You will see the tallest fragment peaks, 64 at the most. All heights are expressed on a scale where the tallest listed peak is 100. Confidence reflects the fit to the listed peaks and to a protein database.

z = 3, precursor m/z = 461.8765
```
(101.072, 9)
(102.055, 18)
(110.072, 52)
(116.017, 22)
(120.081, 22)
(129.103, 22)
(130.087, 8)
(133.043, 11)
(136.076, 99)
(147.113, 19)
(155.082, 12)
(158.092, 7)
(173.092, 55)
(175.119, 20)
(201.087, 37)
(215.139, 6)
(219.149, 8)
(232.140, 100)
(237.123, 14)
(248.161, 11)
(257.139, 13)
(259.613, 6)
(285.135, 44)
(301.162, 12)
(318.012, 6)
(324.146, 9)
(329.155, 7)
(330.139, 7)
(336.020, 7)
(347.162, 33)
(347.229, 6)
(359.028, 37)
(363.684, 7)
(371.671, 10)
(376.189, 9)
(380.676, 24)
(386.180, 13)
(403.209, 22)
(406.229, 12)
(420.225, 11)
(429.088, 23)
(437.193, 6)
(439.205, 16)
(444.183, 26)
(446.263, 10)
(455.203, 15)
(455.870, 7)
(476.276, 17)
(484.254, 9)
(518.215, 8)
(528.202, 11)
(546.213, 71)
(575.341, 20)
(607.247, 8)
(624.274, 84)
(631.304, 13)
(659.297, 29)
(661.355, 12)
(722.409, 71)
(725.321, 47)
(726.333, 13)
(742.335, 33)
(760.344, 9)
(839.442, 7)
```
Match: HFTC[Carbamidomethyl]LTYNN[Deamidated]GR (confidence 0.99)
PTMs: carbamidomethylation on C4 and deamidation on N9 | Chemical formula: C59H86N18O19S | Monoisotopic mass: 1382.6037 Da | Precursor error: +2.8 ppm | From protein: DNA-directed RNA polymerase I subunit RPA49 (POLR1E, Q9GZS1) | Residues: 313-323 | Taxon: Homo sapiens | Residues whose order the peaks leave open: H1-F2, Y7-N9
What each peak is:
```
(101.072, 9) = unknown
(102.055, 18) = unknown
(110.072, 52) = imm(H)
(116.017, 22) = unknown
(120.081, 22) = imm(F)
(129.103, 22) = unknown
(130.087, 8) = unknown
(133.043, 11) = imm(C(cam))
(136.076, 99) = imm(Y)
(147.113, 19) = unknown
(155.082, 12) = unknown
(158.092, 7) = y1-17
(173.092, 55) = unknown
(175.119, 20) = y1
(201.087, 37) = unknown
(215.139, 6) = internal LT
(219.149, 8) = unknown
(232.140, 100) = y2
(237.123, 14) = unknown
(248.161, 11) = unknown
(257.139, 13) = a2
(259.613, 6) = unknown
(285.135, 44) = b2
(301.162, 12) = unknown
(318.012, 6) = unknown
(324.146, 9) = unknown
(329.155, 7) = y3-18
(330.139, 7) = y3-17
(336.020, 7) = unknown
(347.162, 33) = unknown
(347.229, 6) = unknown
(359.028, 37) = unknown
(363.684, 7) = unknown
(371.671, 10) = b6-18^2
(376.189, 9) = unknown
(380.676, 24) = b6^2
(386.180, 13) = b3
(403.209, 22) = unknown
(406.229, 12) = unknown
(420.225, 11) = unknown
(429.088, 23) = unknown
(437.193, 6) = unknown
(439.205, 16) = unknown
(444.183, 26) = y4-17
(446.263, 10) = unknown
(455.203, 15) = unknown
(455.870, 7) = precursor-18^3
(476.276, 17) = unknown
(484.254, 9) = unknown
(518.215, 8) = a4
(528.202, 11) = b4-18
(546.213, 71) = b4
(575.341, 20) = unknown
(607.247, 8) = y5-17
(624.274, 84) = y5
(631.304, 13) = a5
(659.297, 29) = b5
(661.355, 12) = unknown
(722.409, 71) = unknown
(725.321, 47) = y6
(726.333, 13) = unknown
(742.335, 33) = b6-18
(760.344, 9) = b6
(839.442, 7) = unknown
```

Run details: Material from Homo sapiens was analysed. Conditions of this sample: strain: HEK293T; material: cells. Protease: trypsin. Fragmentation technique: HCD.